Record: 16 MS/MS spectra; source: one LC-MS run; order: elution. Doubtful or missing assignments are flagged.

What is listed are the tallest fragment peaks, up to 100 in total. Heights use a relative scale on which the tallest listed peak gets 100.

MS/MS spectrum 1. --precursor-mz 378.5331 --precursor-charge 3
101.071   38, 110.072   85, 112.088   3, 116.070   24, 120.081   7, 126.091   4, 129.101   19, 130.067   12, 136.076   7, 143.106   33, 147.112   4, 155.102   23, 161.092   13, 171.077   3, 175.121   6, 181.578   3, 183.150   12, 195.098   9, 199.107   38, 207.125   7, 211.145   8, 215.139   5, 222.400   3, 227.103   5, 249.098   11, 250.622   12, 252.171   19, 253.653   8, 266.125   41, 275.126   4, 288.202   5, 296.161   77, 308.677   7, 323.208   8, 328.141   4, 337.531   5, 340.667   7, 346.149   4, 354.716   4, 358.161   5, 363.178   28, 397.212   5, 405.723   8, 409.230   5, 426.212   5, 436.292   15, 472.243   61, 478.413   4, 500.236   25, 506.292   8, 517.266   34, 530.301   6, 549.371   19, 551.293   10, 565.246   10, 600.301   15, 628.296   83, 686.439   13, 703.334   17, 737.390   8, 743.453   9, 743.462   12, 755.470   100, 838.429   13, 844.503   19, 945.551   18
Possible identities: none found

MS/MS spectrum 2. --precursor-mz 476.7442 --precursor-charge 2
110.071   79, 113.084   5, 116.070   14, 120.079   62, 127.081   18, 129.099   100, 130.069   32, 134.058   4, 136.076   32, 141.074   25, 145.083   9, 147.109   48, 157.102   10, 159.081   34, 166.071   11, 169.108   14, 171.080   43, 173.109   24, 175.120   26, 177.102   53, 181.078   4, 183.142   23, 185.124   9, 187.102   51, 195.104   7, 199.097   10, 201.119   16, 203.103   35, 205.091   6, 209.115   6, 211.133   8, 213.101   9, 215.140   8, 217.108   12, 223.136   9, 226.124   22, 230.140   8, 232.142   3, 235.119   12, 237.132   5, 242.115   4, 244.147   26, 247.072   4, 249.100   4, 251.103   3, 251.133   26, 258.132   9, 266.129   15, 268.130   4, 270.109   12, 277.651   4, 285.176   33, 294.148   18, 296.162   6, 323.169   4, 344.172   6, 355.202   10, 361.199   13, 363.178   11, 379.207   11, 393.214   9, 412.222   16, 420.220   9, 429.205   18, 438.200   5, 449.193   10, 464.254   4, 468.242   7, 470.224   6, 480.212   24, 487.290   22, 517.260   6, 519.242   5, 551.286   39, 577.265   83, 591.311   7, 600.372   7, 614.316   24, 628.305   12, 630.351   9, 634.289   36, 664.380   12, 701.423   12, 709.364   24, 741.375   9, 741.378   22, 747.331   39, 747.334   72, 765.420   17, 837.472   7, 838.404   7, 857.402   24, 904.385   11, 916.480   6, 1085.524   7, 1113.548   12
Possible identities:
1. GETLSAVM(ox)K as its M+1 isotope, 90%
Peak identities: y2 = 294.148; y3 = 393.214; y4 = 464.254; y5 = 551.286; y6 = 664.380; y7 = 765.420; y5-CH4SO = 487.290; y6-CH4SO = 600.372; y7-CH4SO = 701.423; b3-H2O = 270.109; b5-H2O = 470.224; b8-CH4SO = 741.378

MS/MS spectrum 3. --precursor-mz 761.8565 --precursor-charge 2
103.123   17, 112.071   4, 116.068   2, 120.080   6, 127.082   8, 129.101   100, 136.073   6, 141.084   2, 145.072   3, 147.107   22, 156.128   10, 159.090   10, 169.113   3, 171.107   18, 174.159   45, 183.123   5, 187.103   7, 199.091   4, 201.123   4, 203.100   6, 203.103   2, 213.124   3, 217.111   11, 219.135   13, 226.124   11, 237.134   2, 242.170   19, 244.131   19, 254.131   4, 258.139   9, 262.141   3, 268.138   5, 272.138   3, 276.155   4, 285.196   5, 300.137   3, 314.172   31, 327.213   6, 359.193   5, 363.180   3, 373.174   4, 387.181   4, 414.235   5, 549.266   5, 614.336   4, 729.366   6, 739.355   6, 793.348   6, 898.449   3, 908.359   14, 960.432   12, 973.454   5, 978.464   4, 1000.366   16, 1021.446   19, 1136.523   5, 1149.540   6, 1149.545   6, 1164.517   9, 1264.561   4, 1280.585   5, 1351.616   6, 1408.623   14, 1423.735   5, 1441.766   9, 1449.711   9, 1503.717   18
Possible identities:
1. LGSDKLDEDSWEK as its M+1 isotope, 99%
Peak identities: y2 = 276.155; y4 = 549.266; y6 = 793.348; y7 = 908.359; y8 = 1021.446; y9 = 1149.540; y10 = 1264.561; y11 = 1351.616; y12 = 1408.623; b4 = 373.174; b7 = 729.366; b9 = 973.454; y1-H2O = 129.101; Imm-W = 159.090

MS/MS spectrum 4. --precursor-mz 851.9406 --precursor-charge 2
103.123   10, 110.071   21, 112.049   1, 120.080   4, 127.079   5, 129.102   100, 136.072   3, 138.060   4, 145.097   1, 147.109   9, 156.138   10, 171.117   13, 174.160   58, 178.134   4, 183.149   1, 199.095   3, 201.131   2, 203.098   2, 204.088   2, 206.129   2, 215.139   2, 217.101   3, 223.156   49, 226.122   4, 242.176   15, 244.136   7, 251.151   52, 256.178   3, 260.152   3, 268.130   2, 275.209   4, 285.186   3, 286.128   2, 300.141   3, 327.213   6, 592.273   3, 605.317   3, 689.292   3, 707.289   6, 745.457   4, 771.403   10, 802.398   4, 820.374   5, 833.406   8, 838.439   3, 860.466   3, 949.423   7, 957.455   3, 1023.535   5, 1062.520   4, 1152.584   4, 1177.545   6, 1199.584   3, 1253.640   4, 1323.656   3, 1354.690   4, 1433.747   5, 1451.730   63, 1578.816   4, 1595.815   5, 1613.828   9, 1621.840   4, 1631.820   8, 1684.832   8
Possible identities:
1. HLPTTEYDIEIDKK as its M+1 isotope, 99%
Peak identities: y2 = 275.209; y6 = 745.457; y7 = 860.466; y8 = 1023.535; y9 = 1152.584; y10 = 1253.640; y11 = 1354.690; y12 = 1451.730; b2 = 251.151; y1-H2O = 129.102; a2 = 223.156; PTTEYD internal = 707.289; Imm-H = 110.071

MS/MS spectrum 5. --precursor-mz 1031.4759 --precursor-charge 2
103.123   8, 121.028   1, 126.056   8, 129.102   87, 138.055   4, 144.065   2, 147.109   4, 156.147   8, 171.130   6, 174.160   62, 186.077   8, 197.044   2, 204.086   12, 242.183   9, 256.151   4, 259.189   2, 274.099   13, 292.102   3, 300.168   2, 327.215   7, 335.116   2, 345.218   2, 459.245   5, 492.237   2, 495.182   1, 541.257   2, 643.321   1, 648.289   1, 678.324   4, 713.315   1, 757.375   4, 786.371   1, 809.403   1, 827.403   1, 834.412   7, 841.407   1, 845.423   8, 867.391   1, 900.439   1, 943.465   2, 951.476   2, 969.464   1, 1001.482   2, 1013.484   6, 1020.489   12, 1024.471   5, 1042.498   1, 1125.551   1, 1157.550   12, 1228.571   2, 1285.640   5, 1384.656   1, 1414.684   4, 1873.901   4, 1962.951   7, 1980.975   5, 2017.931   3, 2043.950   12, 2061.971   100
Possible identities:
1. TSGTSDVEKHWGVWTSER, 90%
Peak identities: y4 = 492.237; y5 = 678.324; y7 = 834.412; y8 = 1020.489; y9 = 1157.550; y10 = 1285.640; y10²⁺ = 643.321; y11 = 1414.684; y12²⁺ = 757.375; y16 = 1873.901; b7 = 648.289; b10 = 1042.498; b11 = 1228.571; b13 = 1384.656; b10-H2O = 1024.471; p = 2061.971

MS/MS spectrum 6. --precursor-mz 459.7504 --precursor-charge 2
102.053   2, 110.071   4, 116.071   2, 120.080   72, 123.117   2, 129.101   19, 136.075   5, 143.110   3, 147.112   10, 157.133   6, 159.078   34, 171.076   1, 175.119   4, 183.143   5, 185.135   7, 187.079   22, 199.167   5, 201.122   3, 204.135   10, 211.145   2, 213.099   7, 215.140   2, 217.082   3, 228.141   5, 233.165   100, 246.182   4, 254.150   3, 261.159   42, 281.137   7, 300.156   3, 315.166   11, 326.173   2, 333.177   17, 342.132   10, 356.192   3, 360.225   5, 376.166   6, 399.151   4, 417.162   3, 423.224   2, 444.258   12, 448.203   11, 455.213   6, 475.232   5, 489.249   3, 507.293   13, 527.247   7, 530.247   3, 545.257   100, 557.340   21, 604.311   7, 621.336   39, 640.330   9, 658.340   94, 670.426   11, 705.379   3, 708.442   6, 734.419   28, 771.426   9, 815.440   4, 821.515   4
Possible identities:
1. FILPDEGK, 99%
Peak identities: y1 = 147.112; y2 = 204.135; y3 = 333.177; y4 = 448.203; y5 = 545.257; y6 = 658.340; y7 = 771.426; b2 = 261.159; y1-H2O = 129.101; y3-H2O = 315.166; y5-H2O = 527.247; y6-H2O = 640.330; a2 = 233.165; LP internal = 211.145; LPD internal = 326.173; PDE internal = 342.132; PDEG internal = 399.151; LPDE internal = 455.213; Imm-F = 120.080

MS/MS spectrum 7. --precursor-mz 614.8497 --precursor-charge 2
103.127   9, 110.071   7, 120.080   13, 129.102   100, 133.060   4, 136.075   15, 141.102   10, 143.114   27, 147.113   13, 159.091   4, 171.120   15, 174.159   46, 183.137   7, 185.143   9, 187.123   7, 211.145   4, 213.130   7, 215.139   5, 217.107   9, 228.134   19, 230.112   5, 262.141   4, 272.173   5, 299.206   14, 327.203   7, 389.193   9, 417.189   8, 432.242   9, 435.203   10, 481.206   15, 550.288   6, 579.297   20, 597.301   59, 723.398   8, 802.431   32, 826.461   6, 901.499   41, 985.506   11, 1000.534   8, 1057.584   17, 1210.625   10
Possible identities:
1. GLGVVLQEGLDK as its M+1 isotope, 99%
Peak identities: y1 = 147.113; y2 = 262.141; y4 = 432.242; y7 = 802.431; y8 = 901.499; y10 = 1057.584; b3 = 228.134; b4 = 327.203; y1-H2O = 129.102; a4 = 299.206

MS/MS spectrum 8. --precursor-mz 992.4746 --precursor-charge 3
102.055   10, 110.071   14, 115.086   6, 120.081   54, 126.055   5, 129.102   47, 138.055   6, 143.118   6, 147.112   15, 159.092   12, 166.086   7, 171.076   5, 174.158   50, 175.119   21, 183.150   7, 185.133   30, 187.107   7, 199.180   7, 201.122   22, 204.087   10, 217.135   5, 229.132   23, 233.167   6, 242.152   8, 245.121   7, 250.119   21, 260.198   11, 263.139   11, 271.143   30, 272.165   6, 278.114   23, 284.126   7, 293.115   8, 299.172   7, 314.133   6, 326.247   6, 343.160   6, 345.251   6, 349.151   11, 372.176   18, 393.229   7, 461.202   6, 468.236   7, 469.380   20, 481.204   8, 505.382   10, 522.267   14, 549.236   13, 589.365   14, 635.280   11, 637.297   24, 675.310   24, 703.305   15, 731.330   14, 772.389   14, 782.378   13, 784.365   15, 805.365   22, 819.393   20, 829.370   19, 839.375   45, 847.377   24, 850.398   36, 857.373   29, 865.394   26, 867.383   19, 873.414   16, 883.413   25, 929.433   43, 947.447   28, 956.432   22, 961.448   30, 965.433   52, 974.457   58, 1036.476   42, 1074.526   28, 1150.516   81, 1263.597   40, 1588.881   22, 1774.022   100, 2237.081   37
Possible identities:
1. NYAQENQLLFTETSALNADNVDEAFR as its M+2 isotope, 99%
Peak identities: y1 = 175.119; y3 = 393.229; y4 = 522.267; y5 = 637.297; y7 = 850.398; y8 = 965.433; y9 = 1036.476; y10 = 1150.516; y11 = 1263.597; b2 = 278.114; b3 = 349.151; b8 = 961.448; b9 = 1074.526; y20-NH3 = 2237.081; a2 = 250.119; ALN internal = 299.172; Imm-E = 102.055; Imm-F = 120.081

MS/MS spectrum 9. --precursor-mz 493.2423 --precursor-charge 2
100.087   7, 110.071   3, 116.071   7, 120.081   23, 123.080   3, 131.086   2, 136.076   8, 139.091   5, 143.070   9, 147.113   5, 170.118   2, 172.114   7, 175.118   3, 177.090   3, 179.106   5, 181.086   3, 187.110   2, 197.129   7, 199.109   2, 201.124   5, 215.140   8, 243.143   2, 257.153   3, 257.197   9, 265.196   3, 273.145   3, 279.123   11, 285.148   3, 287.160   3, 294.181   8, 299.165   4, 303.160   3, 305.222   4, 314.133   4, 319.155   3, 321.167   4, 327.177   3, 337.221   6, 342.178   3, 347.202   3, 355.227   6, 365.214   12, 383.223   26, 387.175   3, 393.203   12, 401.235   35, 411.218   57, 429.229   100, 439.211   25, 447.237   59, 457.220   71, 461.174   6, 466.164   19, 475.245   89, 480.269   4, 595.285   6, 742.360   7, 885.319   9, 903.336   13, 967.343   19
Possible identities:
1. ELFDWFK as its M+1 isotope, 70%
2. anything else, 30%
Peak identities: y1 = 147.113; y2 = 294.181; y3 = 480.269; y4 = 595.285; y5 = 742.360; a2 = 215.140; Imm-F = 120.081

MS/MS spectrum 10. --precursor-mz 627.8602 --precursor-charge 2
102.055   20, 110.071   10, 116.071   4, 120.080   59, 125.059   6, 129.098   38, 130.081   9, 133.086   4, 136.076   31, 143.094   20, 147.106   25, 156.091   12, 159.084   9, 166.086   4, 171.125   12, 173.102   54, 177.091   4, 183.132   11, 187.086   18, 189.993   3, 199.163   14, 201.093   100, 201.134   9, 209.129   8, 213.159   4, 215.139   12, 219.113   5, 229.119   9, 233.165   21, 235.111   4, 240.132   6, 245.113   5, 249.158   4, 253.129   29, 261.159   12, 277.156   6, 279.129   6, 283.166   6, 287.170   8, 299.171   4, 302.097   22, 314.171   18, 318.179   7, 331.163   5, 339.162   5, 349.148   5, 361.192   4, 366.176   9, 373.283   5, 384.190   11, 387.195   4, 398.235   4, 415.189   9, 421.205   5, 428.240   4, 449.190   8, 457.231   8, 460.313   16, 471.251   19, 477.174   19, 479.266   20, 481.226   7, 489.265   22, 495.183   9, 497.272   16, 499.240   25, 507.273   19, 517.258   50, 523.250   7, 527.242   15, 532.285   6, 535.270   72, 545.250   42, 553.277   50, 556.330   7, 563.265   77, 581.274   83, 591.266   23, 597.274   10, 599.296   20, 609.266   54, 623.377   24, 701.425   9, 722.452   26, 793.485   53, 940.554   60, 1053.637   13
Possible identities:
1. AEIFAVYSLLK as its M+1 isotope, 99%
Peak identities: y3 = 373.283; y4 = 460.313; y5 = 623.377; y6 = 722.452; y7 = 793.485; y8 = 940.554; y9 = 1053.637; b3 = 314.171; b5 = 532.285; Imm-E = 102.055; Imm-F = 120.080; Imm-Y = 136.076

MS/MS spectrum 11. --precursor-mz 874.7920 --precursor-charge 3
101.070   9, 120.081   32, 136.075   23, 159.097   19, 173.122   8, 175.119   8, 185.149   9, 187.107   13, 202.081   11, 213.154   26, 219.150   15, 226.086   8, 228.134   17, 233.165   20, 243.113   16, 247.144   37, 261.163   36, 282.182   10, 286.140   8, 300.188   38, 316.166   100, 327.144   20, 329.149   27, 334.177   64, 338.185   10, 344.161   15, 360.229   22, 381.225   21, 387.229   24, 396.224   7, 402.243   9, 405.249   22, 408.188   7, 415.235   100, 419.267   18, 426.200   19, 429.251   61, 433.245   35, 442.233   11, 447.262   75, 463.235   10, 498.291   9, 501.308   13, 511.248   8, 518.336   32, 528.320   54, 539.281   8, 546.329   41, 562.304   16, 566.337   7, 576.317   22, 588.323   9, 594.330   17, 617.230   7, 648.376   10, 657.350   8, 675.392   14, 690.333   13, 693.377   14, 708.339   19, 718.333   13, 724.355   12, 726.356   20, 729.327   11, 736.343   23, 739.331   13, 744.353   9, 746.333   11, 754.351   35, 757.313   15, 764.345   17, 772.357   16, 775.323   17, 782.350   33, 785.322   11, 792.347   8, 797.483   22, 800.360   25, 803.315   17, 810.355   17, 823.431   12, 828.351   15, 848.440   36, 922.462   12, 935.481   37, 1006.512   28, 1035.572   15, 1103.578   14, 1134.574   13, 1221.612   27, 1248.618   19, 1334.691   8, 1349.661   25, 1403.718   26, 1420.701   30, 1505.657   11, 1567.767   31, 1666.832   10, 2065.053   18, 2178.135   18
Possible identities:
1. QNTVIADVLVFATNQASPYHIYR as its M+2 isotope, 99%
Peak identities: y1 = 175.119; y2 = 338.185; y4 = 588.323; y6 = 848.440; y7 = 935.481; y8 = 1006.512; y9 = 1134.574; y10 = 1248.618; y11 = 1349.661; y12 = 1420.701; y13 = 1567.767; y14 = 1666.832; y18 = 2065.053; y19 = 2178.135; b2 = 243.113; b3 = 344.161; b2-NH3 = 226.086; b4-NH3 = 426.200; b5-NH3 = 539.281; b7-H2O = 724.355; b8-H2O = 823.431; b10-H2O = 1035.572; a1 = 101.070; a3 = 316.166; ADV internal = 286.140; LVF internal = 360.229; Imm-F = 120.081; Imm-Y = 136.075

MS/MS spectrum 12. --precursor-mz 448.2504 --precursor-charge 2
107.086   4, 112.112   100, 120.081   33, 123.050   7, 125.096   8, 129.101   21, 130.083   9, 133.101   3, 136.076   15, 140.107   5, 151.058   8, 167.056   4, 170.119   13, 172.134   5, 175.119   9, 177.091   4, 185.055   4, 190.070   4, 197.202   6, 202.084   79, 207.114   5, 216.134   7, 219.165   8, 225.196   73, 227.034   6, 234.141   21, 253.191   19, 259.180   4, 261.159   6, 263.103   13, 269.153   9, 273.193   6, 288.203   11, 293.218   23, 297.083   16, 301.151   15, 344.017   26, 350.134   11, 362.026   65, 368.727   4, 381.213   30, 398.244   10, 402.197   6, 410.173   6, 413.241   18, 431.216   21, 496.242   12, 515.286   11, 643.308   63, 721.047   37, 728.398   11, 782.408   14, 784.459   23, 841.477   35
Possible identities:
1. (+26)-ILFDFSK, 50%
2. anything else, 50%
Peak identities: y2 = 234.141; y3 = 381.213; y4 = 496.242; y5 = 643.308; b1 = 140.107; b2 = 253.191; b4 = 515.286; y1-H2O = 129.101; y2-H2O = 216.134; a1 = 112.112; a2 = 225.196; DFS internal = 350.134; FDF internal = 410.173; Imm-F = 120.081

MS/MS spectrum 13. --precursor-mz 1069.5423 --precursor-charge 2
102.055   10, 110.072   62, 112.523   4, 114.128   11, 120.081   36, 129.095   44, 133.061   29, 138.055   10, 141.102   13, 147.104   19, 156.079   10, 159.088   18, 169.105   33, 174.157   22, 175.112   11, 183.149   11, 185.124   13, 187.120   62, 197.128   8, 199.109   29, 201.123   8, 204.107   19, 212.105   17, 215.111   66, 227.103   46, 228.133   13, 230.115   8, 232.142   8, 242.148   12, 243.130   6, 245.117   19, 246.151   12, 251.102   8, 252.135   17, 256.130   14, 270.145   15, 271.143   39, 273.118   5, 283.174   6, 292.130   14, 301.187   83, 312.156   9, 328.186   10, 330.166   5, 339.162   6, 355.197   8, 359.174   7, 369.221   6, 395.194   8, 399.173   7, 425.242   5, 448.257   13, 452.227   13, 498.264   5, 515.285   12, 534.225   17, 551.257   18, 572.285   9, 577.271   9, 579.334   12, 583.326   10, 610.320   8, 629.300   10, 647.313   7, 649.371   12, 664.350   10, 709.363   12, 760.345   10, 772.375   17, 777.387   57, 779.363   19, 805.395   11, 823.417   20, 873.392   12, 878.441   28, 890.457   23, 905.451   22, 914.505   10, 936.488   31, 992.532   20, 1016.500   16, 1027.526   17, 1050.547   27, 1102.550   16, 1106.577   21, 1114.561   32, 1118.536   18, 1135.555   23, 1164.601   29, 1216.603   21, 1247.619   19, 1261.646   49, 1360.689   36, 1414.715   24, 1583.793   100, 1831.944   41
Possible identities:
1. GFTPLNFVFSHLPLDNYR as its M+1 isotope, 80%
2. anything else, 20%
Peak identities: y3 = 452.227; y7 = 890.457; y8 = 1027.526; y9 = 1114.561; y10 = 1261.646; y15 = 1831.944; b7 = 777.387; b11 = 1247.619; b12 = 1360.689; b5-H2O = 498.264; Imm-H = 110.072; Imm-F = 120.081

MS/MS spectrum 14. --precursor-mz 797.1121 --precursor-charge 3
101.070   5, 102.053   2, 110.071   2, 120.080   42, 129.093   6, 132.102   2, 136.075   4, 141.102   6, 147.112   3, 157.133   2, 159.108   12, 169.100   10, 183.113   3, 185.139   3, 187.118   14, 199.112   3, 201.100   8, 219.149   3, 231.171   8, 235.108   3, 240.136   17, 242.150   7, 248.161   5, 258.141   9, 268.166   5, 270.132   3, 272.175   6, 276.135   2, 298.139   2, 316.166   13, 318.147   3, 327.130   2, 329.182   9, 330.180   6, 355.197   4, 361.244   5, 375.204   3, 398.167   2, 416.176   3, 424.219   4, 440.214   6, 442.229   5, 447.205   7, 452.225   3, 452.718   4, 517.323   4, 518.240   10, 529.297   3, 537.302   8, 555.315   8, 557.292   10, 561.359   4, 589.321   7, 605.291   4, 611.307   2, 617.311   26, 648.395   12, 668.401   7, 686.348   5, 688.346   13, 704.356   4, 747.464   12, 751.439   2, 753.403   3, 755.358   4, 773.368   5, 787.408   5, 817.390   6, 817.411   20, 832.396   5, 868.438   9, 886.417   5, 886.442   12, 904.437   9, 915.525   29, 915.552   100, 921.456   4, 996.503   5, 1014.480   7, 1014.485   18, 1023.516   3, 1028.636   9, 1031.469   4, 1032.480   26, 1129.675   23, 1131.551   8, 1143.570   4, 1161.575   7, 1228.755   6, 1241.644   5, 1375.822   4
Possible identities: no peptide assigned

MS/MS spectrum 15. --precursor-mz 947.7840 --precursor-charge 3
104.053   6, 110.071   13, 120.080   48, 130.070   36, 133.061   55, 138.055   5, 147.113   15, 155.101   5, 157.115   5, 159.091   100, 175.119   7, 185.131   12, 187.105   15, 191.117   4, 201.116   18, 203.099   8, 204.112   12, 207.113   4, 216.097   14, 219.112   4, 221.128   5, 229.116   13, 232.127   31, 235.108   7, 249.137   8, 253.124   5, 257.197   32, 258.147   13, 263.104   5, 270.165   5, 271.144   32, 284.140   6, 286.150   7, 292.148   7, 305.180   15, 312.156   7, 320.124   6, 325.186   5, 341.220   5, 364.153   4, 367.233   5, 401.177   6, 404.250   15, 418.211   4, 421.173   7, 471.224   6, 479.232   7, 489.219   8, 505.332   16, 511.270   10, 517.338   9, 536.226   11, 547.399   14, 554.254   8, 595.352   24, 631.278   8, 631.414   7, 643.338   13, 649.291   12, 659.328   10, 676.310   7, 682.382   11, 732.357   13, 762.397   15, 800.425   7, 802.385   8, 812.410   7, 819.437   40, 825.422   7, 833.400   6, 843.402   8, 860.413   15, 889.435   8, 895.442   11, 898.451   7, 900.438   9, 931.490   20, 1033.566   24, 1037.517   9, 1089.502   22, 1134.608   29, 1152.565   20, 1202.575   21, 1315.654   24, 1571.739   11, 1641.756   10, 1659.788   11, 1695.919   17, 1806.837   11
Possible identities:
1. YKDEPVQNDILQESFINTMSAWVN, 90%
Peak identities: y1 = 133.061; y2 = 232.127; y3 = 418.211; b4 = 536.226; b6 = 732.357; b7 = 860.413; b9 = 1089.502; b10 = 1202.575; b11 = 1315.654; b14 = 1659.788; b15 = 1806.837; y3-NH3 = 401.177; b7-NH3 = 843.402; b14-H2O = 1641.756; PVQ internal = 325.186; ESF internal = 364.153; PVQND internal = 554.254; Imm-M = 104.053; Imm-F = 120.080; Imm-W = 159.091

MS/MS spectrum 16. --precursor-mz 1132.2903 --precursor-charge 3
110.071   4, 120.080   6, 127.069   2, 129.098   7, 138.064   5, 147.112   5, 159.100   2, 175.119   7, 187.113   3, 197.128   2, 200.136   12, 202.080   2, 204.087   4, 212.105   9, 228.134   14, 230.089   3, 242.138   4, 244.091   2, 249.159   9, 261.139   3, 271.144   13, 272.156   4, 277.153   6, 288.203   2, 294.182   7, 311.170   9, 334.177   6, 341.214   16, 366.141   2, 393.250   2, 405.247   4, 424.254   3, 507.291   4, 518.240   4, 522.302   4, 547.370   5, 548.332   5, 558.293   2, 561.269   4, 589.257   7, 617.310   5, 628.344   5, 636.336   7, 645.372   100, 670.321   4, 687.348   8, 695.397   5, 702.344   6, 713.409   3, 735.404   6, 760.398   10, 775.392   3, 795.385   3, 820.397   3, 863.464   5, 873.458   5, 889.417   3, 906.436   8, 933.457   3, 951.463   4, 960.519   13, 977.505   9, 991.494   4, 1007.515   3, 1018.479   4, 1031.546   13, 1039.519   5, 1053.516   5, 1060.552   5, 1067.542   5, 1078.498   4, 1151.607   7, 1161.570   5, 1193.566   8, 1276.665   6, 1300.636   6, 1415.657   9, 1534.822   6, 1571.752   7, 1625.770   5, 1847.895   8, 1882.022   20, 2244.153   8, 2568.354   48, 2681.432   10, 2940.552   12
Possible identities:
1. NILITSALPYVNNVPHLGNIVGSVLSADIYAR as its M+1 isotope, 90%
Peak identities: y1 = 175.119; y4 = 522.302; y11 = 1151.607; y15 = 1534.822; y18 = 1882.022; y24 = 2568.354; y25 = 2681.432; y28 = 2940.552; b2 = 228.134; b3 = 341.214; b7 = 713.409; b7-H2O = 695.397; a2 = 200.136; NVP internal = 311.170; PYVNNV internal = 687.348; Imm-H = 110.071

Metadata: The protein sample was treated with trypsin for digestion.